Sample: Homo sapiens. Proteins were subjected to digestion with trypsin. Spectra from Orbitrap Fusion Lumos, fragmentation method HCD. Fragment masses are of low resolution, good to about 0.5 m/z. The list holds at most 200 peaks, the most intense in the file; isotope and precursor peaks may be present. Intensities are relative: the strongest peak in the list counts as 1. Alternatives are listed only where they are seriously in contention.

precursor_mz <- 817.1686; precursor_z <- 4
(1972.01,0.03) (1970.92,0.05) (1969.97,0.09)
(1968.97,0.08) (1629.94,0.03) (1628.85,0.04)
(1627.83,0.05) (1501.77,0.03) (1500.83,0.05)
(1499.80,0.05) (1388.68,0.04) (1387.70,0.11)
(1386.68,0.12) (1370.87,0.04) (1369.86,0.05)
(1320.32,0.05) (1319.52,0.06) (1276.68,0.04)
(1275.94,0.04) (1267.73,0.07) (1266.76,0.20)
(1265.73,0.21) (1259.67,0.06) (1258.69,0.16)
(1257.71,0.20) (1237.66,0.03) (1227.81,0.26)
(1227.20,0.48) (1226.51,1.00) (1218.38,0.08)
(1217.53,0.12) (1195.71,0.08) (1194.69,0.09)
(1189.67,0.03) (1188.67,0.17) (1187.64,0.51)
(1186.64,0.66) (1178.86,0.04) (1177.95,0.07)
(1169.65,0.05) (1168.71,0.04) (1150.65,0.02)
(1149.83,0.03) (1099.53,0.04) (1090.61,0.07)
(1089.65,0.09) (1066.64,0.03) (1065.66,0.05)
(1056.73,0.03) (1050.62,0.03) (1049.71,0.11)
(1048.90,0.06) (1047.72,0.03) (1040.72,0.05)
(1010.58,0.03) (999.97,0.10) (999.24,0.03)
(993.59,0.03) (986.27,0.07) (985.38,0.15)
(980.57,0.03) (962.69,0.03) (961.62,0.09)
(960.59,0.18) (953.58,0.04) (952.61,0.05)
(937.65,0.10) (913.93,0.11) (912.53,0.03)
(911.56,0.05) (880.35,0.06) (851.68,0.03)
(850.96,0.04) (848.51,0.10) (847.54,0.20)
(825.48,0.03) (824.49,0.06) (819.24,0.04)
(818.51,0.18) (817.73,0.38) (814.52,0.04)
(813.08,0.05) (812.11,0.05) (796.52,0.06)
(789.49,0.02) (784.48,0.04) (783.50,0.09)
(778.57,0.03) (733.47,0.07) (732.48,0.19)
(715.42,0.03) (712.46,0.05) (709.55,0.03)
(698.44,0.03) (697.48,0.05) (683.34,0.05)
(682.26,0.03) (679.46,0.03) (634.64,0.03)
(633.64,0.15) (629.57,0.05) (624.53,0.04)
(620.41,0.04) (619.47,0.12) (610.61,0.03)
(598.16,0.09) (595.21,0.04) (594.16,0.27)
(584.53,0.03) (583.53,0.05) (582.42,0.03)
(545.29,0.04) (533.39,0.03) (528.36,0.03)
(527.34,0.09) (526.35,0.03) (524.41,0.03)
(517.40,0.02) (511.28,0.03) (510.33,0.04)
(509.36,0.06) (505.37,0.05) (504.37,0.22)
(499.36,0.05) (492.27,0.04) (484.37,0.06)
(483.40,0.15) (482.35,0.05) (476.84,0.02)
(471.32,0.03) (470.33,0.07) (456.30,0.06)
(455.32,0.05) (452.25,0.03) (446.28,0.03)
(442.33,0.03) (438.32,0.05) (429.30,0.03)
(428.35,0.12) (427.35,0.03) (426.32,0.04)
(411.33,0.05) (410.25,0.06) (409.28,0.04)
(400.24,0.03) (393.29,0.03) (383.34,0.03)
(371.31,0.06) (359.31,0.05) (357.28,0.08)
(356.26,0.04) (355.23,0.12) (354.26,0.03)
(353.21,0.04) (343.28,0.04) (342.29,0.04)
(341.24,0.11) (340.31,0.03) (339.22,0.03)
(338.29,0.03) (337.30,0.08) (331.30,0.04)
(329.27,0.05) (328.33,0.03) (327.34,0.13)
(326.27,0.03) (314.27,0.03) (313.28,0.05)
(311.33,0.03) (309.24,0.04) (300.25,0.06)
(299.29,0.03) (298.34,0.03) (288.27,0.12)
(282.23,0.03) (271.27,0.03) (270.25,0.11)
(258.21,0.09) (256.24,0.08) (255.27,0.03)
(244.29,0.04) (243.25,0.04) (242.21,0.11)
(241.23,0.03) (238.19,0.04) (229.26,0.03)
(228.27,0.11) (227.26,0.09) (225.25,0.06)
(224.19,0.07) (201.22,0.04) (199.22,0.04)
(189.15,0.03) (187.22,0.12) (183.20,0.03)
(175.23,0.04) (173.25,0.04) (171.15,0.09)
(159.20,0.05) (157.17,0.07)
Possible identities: unknown
Observed mass: 3264.645 Da